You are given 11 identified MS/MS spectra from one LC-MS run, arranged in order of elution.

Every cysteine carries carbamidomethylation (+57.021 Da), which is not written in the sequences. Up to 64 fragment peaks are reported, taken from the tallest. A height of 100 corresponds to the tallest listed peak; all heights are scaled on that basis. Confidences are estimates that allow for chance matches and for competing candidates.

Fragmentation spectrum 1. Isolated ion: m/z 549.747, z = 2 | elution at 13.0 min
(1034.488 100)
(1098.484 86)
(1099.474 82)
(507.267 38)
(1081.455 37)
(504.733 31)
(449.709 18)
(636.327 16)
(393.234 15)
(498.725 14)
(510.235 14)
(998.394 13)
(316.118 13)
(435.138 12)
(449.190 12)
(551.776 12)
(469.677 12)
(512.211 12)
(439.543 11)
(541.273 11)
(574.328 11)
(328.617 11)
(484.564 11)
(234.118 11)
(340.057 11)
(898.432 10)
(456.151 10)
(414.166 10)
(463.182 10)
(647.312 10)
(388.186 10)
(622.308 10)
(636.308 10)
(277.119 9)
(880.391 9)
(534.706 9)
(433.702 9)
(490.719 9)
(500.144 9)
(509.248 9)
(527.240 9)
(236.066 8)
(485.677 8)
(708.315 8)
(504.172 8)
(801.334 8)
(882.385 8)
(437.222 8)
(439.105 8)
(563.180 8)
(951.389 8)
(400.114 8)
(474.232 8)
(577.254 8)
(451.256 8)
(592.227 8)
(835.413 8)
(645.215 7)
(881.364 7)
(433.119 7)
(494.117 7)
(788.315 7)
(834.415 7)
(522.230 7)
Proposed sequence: AEDFEGM(ox)RK, probability 90%
Modified residues: oxidation on M7
Theoretical neutral mass: 1097.4812 Da
Bond coverage: 4 of 8
Fragment assignments: 507.27 (y4) | 636.31 (y5) | 449.71 (y7 2+) | 316.12 (b3) | 463.18 (b4) | 592.23 (b5) | 834.42 (y7-CH4SO) | 880.39 (y7-H2O) | 1098.48 (parent) | 835.41 (y7-CH4SO iso1)

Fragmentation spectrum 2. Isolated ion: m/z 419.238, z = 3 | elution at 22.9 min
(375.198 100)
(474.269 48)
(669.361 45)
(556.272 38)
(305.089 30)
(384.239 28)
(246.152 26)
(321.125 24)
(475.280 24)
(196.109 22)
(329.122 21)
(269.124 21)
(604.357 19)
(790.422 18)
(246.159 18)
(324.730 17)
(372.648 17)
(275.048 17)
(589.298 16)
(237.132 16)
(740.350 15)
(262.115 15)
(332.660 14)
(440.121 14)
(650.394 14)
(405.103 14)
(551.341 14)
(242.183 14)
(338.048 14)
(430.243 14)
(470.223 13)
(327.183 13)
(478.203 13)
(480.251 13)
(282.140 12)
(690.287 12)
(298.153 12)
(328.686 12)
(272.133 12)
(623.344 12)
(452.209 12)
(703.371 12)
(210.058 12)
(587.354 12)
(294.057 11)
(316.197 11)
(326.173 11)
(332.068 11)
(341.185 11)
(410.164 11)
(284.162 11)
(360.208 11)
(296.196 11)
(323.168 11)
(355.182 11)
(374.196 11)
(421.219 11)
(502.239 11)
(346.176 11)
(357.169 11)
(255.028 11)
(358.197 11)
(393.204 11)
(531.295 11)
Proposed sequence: LKAGSPDIVEAR, probability 90%
Modified residues: none
Theoretical neutral mass: 1254.6932 Da
Bond coverage: 5 of 11
Fragment assignments: 246.16 (y2) | 375.20 (y3) | 474.27 (y4) | 587.35 (y5) | 242.18 (b2) | 669.36 (b7) | 296.20 (b3-NH3) | 326.17 (b7-H2O 2+)

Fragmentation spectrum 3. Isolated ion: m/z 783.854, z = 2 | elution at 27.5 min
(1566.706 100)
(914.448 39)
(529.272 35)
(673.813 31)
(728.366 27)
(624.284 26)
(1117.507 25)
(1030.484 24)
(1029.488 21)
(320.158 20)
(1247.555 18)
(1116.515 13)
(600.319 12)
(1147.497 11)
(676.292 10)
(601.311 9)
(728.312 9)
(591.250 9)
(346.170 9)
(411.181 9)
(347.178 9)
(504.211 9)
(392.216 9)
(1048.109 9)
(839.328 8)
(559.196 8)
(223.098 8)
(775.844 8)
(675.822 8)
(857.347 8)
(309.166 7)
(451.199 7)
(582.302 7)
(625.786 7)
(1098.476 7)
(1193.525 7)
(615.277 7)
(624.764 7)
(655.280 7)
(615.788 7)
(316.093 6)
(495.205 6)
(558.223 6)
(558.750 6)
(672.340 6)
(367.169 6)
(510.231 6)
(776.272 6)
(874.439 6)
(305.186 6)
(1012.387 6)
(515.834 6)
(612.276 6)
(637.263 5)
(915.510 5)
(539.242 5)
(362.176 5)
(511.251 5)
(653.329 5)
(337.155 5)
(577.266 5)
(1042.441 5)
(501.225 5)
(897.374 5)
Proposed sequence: GYVMSDWGAAHSSAK, probability 99%
Modified residues: none
Theoretical neutral mass: 1565.6933 Da
Bond coverage: 10 of 14
Fragment assignments: 305.19 (y3) | 392.22 (y4) | 529.27 (y5) | 600.32 (y6) | 728.37 (y8) | 914.45 (y9) | 1029.49 (y10) | 1116.52 (y11) | 558.75 (y11 2+) | 1247.56 (y12) | 624.28 (y12 2+) | 673.81 (y13 2+) | 320.16 (b3) | 451.20 (b4) | 839.33 (b7) | 582.30 (y6-H2O) | 653.33 (y7-H2O) | 1098.48 (y11-H2O) | 615.28 (y12-H2O 2+) | 1566.71 (parent) | 1030.48 (y10 iso1)

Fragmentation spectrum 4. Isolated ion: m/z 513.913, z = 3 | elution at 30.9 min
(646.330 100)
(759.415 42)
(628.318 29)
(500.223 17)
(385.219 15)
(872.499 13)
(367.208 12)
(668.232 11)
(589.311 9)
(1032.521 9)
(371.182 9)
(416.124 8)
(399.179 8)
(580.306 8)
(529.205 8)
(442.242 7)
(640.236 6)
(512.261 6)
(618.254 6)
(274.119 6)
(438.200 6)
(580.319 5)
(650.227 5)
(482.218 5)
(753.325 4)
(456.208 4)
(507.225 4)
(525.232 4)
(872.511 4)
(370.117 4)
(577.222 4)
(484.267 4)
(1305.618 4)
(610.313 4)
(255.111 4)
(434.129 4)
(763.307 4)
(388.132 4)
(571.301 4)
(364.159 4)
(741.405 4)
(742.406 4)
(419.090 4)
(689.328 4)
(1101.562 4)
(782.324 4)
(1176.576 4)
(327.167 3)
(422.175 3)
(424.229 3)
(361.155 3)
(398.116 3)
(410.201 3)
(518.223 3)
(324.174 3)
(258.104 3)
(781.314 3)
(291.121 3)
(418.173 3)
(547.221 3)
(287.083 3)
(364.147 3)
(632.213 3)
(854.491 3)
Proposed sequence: YAEGSCLIGFGHTK, probability 99%
Modified residues: only the fixed ones
Theoretical neutral mass: 1538.7188 Da
Bond coverage: 9 of 13
Fragment assignments: 385.22 (y3) | 442.24 (y4) | 589.31 (y5) | 646.33 (y6) | 759.42 (y7) | 872.50 (y8) | 1032.52 (y9) | 1176.58 (y11) | 1305.62 (y12) | 364.15 (b3) | 668.23 (b6) | 781.31 (b7) | 367.21 (y3-H2O) | 424.23 (y4-H2O) | 571.30 (y5-H2O) | 628.32 (y6-H2O) | 741.41 (y7-H2O) | 854.49 (y8-H2O) | 1101.56 (y10-H2O) | 650.23 (b6-H2O) | 763.31 (b7-H2O) | 640.24 (a6) | 753.33 (a7) | 274.12 (internal CL) | 361.16 (internal SCL) | 399.18 (internal GFGH) | 418.17 (internal GSCL)

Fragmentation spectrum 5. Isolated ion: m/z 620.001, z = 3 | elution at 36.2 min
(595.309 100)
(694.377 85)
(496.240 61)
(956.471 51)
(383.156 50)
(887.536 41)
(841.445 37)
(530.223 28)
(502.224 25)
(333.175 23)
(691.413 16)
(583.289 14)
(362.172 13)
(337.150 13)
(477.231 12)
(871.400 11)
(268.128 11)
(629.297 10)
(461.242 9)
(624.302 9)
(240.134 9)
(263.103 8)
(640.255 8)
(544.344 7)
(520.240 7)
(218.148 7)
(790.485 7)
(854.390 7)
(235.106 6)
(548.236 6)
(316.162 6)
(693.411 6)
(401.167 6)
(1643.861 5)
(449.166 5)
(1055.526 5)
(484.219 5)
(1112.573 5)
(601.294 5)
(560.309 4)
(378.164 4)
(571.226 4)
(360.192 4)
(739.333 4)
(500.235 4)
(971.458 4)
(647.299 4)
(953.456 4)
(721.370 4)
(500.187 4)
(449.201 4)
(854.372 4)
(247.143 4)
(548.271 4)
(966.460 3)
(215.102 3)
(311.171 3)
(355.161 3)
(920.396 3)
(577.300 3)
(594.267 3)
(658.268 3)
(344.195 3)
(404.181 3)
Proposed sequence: TLSM(ox)HQASVPVFVQGLK, probability 90%
Modified residues: oxidation on M4
Theoretical neutral mass: 1856.9819 Da
Bond coverage: 6 of 16
Fragment assignments: 544.34 (y5) | 691.41 (y6) | 790.49 (y7) | 887.54 (y8) | 1643.86 (y15) | 449.20 (b4) | 971.46 (b9) | 854.39 (b8-H2O) | 953.46 (b9-H2O) | 477.23 (b9-H2O 2+)

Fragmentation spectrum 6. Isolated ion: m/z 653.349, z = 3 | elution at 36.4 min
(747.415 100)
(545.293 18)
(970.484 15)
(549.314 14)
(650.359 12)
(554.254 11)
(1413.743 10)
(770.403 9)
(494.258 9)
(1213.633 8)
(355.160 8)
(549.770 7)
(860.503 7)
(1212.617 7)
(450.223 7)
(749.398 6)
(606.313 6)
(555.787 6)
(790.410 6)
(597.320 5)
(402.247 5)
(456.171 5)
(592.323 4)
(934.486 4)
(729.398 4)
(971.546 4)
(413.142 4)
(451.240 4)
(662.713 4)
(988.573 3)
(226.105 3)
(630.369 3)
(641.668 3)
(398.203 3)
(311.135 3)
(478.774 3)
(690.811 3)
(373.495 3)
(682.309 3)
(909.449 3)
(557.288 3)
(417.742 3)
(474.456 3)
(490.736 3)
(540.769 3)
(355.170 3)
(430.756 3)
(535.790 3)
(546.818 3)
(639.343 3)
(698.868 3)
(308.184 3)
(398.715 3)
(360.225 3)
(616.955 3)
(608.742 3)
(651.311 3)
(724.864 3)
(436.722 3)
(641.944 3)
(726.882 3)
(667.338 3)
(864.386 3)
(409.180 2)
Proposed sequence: TKDVTPQEAQLPTFGIGR, probability 99%
Modified residues: none
Theoretical neutral mass: 1957.0269 Da
Bond coverage: 9 of 17
Fragment assignments: 402.25 (y4) | 549.31 (y5) | 650.36 (y6) | 747.42 (y7) | 860.50 (y8) | 430.76 (y8 2+) | 988.57 (y9) | 1413.74 (y13) | 545.29 (b5) | 770.40 (b7) | 450.22 (b8 2+) | 970.48 (b9) | 549.77 (b10 2+) | 606.31 (b11 2+) | 729.40 (y7-H2O) | 971.55 (y9-NH3) | 698.87 (y13-NH3 2+) | 749.40 (y14-NH3 2+) | 540.77 (b10-H2O 2+) | 597.32 (b11-H2O 2+) | 355.16 (internal PQE) | 554.25 (internal PQEAQ) | 667.34 (internal PQEAQL)

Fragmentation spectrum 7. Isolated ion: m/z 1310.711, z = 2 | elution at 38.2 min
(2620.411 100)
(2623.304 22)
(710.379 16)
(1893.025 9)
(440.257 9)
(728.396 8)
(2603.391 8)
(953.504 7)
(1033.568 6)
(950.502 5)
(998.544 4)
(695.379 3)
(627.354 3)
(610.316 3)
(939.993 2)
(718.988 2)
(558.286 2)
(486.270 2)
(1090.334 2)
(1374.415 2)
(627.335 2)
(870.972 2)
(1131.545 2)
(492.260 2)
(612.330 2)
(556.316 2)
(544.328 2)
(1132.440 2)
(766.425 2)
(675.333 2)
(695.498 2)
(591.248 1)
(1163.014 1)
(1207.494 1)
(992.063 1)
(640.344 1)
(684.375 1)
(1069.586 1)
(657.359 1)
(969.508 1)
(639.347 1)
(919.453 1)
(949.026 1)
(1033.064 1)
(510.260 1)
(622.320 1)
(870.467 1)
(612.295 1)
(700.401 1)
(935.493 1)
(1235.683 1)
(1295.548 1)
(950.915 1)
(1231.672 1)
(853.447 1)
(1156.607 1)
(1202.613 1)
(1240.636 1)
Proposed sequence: VANSLAATPQPPAPILEPSAPSAPPAR, probability 90%
Modified residues: none
Theoretical neutral mass: 2619.4021 Da
Bond coverage: 9 of 26
Fragment assignments: 440.26 (y4) | 695.38 (y7) | 766.43 (y8) | 853.45 (y9) | 950.50 (y10) | 1893.03 (y19) | 1033.06 (y21 2+) | 556.32 (b6) | 627.35 (b7) | 728.40 (b8) | 953.50 (b10) | 610.32 (b7-NH3) | 710.38 (b8-H2O) | 935.49 (b10-H2O) | 700.40 (a8) | 2620.41 (parent)

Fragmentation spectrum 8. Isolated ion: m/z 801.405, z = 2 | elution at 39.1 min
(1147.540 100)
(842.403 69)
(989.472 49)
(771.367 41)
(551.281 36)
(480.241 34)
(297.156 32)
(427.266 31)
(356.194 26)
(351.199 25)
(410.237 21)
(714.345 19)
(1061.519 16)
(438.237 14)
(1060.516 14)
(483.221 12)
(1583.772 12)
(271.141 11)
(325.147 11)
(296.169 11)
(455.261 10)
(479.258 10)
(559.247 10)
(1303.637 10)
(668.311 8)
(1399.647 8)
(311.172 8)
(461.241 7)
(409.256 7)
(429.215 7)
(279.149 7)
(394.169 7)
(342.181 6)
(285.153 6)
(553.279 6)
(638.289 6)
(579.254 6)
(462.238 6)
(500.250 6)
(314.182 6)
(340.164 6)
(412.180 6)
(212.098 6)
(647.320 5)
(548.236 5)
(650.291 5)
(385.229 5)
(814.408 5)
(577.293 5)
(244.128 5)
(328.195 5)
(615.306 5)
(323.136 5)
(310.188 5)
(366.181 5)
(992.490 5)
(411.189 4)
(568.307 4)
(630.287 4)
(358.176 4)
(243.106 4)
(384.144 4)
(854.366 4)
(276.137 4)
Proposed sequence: IANGVSAFAGYAEGFK, probability 99%
Modified residues: none
Theoretical neutral mass: 1600.7886 Da
Bond coverage: 11 of 15
Fragment assignments: 351.20 (y3) | 480.24 (y4) | 551.28 (y5) | 714.35 (y6) | 771.37 (y7) | 842.40 (y8) | 989.47 (y9) | 1060.52 (y10) | 1147.54 (y11) | 1303.64 (y13) | 356.19 (b4) | 455.26 (b5) | 462.24 (y4-H2O) | 438.24 (b5-NH3) | 814.41 (b9-NH3) | 328.20 (a4) | 427.27 (a5) | 243.11 (internal ANG) | 244.13 (internal GVS) | 271.14 (internal NGV) | 1061.52 (y10 iso1)

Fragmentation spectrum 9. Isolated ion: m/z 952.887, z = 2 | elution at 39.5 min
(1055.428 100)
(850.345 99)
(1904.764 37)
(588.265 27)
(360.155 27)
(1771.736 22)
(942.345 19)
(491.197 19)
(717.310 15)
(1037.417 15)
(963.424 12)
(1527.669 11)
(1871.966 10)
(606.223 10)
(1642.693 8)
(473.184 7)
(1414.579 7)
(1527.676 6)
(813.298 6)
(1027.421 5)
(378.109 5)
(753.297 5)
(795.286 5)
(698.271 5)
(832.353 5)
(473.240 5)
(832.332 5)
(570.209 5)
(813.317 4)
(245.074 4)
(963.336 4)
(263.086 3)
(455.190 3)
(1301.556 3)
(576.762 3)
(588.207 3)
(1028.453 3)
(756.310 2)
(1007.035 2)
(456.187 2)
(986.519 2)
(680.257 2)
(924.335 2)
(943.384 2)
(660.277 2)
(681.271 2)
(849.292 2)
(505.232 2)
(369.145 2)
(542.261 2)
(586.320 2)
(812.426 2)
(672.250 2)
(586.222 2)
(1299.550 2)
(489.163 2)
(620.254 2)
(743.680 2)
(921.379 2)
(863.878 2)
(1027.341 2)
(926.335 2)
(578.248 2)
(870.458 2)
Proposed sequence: ETHSDQDELPFDLDED, probability 99%
Modified residues: none
Theoretical neutral mass: 1903.7596 Da
Bond coverage: 12 of 15
Fragment assignments: 263.09 (y2) | 378.11 (y3) | 491.20 (y4) | 606.22 (y5) | 753.30 (y6) | 850.35 (y7) | 963.42 (y8) | 455.19 (b4) | 570.21 (b5) | 698.27 (b6) | 813.30 (b7) | 942.35 (b8) | 1055.43 (b9) | 1299.55 (b11) | 1414.58 (b12) | 1527.67 (b13) | 1642.69 (b14) | 1771.74 (b15) | 245.07 (y2-H2O) | 473.18 (y4-H2O) | 588.21 (y5-H2O) | 832.33 (y7-H2O) | 680.26 (b6-H2O) | 795.29 (b7-H2O) | 924.34 (b8-H2O) | 1037.42 (b9-H2O) | 1904.76 (parent) | 360.16 (internal PFD) | 473.24 (internal LPFD) | 588.27 (internal PFDLD) | 717.31 (internal PFDLDE)

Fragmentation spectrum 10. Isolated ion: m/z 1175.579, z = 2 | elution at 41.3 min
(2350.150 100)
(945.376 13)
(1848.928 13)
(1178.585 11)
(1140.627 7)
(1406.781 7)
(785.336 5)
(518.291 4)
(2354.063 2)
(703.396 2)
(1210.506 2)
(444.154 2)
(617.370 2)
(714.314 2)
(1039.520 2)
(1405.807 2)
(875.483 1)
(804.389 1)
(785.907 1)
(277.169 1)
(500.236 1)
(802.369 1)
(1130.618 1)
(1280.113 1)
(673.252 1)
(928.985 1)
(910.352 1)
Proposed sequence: SWLDPDACPPAPGQGALVIETR, probability 90%
Modified residues: only the fixed ones
Theoretical neutral mass: 2349.1423 Da
Bond coverage: 7 of 21
Fragment assignments: 518.29 (y4) | 617.37 (y5) | 1140.63 (y11) | 1405.81 (y14) | 703.40 (y14 2+) | 1848.93 (y18) | 714.31 (b6) | 785.34 (b7) | 945.38 (b8) | 1210.51 (b11) | 2350.15 (parent) | 444.15 (internal PDAC)

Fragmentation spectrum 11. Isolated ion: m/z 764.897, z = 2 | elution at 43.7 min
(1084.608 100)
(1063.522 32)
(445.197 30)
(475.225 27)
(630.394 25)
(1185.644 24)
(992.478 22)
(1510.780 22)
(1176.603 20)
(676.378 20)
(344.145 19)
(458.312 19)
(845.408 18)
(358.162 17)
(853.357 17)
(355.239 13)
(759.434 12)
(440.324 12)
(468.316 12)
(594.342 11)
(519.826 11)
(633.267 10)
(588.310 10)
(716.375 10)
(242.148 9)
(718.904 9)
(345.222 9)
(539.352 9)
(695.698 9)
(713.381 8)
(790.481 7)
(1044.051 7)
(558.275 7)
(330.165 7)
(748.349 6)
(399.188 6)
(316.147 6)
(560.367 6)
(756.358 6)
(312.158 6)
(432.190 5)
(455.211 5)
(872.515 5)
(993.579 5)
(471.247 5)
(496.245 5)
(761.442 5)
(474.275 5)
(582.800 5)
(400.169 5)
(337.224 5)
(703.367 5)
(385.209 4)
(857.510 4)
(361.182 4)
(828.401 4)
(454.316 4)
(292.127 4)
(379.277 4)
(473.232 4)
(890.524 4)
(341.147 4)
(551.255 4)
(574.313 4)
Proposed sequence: DDLTPDLEATLGLR, probability 99%
Modified residues: none
Theoretical neutral mass: 1527.7781 Da
Bond coverage: 7 of 13
Fragment assignments: 345.22 (y3) | 458.31 (y4) | 630.39 (y6) | 759.43 (y7) | 872.52 (y8) | 1084.61 (y10) | 1185.64 (y11) | 344.15 (b3) | 445.20 (b4) | 316.15 (a3) | 330.17 (internal DLT) | 358.16 (internal DLE) | 455.21 (internal PDLE)

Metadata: The sample is from Caulobacter vibrioides NA1000. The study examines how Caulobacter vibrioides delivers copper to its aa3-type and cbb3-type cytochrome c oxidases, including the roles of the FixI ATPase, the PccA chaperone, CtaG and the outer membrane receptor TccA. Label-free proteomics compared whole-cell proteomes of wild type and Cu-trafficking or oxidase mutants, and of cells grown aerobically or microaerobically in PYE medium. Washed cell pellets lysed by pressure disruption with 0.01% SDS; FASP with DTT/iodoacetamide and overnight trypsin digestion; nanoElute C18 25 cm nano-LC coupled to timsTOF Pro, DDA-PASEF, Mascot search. The sample: strain: NA1000; material: whole cells. The proteins underwent trypsin digestion. Instrument | timsTOF Pro.